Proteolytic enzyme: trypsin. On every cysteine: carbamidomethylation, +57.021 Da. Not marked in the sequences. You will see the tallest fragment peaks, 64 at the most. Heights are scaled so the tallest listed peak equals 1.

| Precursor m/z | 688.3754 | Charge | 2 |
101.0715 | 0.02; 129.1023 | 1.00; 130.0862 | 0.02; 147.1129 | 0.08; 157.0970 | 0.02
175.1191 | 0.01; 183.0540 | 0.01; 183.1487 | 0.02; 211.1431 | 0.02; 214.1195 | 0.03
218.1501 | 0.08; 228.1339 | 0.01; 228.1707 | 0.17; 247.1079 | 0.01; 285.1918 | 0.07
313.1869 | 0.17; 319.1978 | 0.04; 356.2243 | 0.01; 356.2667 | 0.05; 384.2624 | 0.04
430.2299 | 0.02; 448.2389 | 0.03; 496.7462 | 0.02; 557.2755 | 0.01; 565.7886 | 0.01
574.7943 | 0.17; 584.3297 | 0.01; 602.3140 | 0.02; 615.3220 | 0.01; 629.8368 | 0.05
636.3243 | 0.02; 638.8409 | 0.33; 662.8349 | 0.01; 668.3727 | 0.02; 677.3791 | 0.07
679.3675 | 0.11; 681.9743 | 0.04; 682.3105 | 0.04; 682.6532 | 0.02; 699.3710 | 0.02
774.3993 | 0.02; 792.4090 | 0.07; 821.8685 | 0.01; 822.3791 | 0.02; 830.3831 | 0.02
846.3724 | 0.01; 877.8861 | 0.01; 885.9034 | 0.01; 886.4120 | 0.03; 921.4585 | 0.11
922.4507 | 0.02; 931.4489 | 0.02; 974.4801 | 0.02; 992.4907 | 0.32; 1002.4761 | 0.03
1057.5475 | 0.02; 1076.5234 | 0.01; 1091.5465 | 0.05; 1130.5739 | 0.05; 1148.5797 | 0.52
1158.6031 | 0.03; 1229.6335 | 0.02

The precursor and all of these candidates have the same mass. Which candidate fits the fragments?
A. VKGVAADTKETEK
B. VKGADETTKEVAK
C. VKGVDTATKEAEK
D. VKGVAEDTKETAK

D, VKGVAEDTKETAK. b and y ions that find a matching peak: 13 for A, 12 for B, 12 for C and 21 for D.

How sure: 0.99
Peak identities: y1 (147.1129), y2 (218.1501), y3 (319.1978), y4 (448.2389), y6 (677.3791), y7 (792.4090), y8 (921.4585), y9 (992.4907), y9++ (496.7462), y10 (1091.5465), y11 (1148.5797), y11++ (574.7943), y12++ (638.8409), b2 (228.1707), b3 (285.1918), b4 (384.2624), b7 (699.3710), b10 (1057.5475), b11 (1158.6031), b12 (1229.6335), b12++ (615.3220), y1-H2O (129.1023), y1-NH3 (130.0862), y4-H2O (430.2299), y7-H2O (774.3993), y9-H2O (974.4801), y11-H2O (1130.5739), y11-H2O++ (565.7886), y12-H2O++ (629.8368), b2-NH3 (211.1431), a4 (356.2667), prec-H2O++ (679.3675), internal-GV (157.0970), internal-GVA (228.1339)